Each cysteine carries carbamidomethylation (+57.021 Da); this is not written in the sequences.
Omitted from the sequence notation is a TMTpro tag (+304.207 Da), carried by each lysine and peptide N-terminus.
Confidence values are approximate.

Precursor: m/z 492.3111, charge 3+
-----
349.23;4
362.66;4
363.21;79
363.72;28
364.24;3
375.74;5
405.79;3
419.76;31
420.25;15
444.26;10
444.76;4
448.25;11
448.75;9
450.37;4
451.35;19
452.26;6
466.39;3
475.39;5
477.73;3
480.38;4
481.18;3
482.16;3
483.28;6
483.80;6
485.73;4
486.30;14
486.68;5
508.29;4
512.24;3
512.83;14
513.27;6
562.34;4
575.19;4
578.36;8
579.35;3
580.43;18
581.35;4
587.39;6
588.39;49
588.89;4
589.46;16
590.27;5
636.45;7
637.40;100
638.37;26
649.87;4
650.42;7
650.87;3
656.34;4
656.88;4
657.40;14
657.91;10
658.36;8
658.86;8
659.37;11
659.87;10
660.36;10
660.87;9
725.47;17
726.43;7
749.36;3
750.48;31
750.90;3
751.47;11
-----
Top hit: AVLHIGEK
ID confidence: confident, 99%
Lower-ranked matches: none
PTMs: only the fixed ones
Chemical formula: C55[13C]14H117N13[15N]4O17
Monoisotopic mass: 1473.9164 Da
Precursor mass error: -3.4 ppm
Bond coverage: 6 of 7
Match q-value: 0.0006
Measured neutral mass: 1473.911 Da
Order taken from the database: A1-V2
Peak identities: 363.21 is b4²⁺, 419.76 is b5²⁺, 444.26 is y5²⁺, 448.25 is b6²⁺, 451.35 is y1, 452.26 is y1 iso1, 475.39 is b2, 486.30 is prec-H2O³⁺, 512.83 is b7²⁺, 562.34 is y2-H2O, 580.43 is y2, 581.35 is y2 iso1, 588.39 is b3, 637.40 is y3, 638.37 is y3 iso1, 725.47 is b4, 726.43 is b4 iso1, 750.48 is y4

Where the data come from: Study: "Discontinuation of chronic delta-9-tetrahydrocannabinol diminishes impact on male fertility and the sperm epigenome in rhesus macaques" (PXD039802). The sample derives from Macaca mulatta. Recorded for this sample: run type: fraction series; material: seminal fluid; mixed conditions: pre-THC, moderate THC, heavy THC and post-discontinuation samples plus pooled reference. The proteins had been digested by trypsin. Instrument | Orbitrap Fusion. Expect fragment mass errors of up to 0.5 m/z.